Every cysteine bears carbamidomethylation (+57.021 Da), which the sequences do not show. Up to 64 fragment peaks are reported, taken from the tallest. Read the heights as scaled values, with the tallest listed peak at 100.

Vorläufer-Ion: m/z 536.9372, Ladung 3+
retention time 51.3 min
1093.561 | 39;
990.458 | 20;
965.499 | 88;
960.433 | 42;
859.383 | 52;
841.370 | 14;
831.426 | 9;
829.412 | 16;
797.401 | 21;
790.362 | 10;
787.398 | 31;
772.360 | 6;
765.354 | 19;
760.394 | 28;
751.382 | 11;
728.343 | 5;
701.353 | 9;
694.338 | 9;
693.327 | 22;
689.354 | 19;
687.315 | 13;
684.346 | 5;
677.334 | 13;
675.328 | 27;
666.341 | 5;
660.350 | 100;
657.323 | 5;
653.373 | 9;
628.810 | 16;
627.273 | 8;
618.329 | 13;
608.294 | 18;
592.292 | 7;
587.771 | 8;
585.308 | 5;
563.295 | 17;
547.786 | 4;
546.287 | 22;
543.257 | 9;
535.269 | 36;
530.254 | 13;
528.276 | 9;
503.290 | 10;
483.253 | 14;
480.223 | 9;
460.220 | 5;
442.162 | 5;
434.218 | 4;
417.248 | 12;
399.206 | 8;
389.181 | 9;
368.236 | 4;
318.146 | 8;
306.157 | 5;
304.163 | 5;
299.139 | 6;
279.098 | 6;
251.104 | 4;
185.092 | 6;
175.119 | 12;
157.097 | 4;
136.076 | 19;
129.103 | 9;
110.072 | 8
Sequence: SPAPYGAPAHPGAYPR
Posterior probability: 99%
Modified residues: none; Theoretical neutral mass: 1607.7845 Da; Precursor mass error: +3.3 ppm; Intensity explained: 39%; Backbone bonds with an ion: 9 of 15; Observed mass: 1607.790 Da; Cleavage: one end was not made by the enzyme
Fragment ions:
m/z 110.072: imm H
m/z 136.076: imm Y
m/z 157.097: a2
m/z 175.119: y1
m/z 185.092: b2
m/z 306.157: PAH internal
m/z 318.146: PYG internal
m/z 389.181: APYG internal
m/z 399.206: y7^2
m/z 483.253: y9^2
m/z 543.257: b12-18^2
m/z 563.295: y5
m/z 628.810: y12^2
m/z 660.350: y6
m/z 677.334: y13^2
m/z 797.401: y7
m/z 965.499: y9
m/z 1093.561: y11

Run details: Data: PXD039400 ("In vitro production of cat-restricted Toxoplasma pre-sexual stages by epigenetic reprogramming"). Species listed for the study: Homo sapiens and Toxoplasma gondii RH. Sample conditions: strain: RH AP2XII-1 mAID / AP2XI-2 mAID; material: infected human foreskin fibroblast cells; genotype: AP2XII-1 and AP2XI-2 conditional double knockdown (auxin-inducible degron); treatment: indole-3-acetic acid (AP2 depletion); time: 48 h; medium: DMEM with 10% fetal bovine serum. Proteins were digested with trypsin. The data come from Q Exactive HF.